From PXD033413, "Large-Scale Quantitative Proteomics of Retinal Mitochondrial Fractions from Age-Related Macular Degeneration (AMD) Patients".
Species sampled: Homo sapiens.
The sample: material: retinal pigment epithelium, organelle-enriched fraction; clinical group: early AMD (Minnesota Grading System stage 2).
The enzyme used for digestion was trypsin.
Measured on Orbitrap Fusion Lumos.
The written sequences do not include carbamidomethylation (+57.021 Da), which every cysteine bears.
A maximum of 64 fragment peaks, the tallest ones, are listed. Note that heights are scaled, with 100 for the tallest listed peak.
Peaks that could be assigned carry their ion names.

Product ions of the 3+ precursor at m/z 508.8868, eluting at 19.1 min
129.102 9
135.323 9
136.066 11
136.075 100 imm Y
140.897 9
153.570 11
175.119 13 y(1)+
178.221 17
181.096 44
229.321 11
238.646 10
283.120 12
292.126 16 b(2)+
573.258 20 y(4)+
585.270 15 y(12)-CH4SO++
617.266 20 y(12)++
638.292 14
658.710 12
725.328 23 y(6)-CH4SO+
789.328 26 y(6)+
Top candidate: YQSGGGSVSENHM[Oxidation]R
Estimated probability: 90%
Molecular formula: C60H93N21O24S | Calculated monoisotopic mass: 1523.6423 Da | Protein: Cytochrome P450 20A1 (CYP20A1, Q6UW02) | Organism: Homo sapiens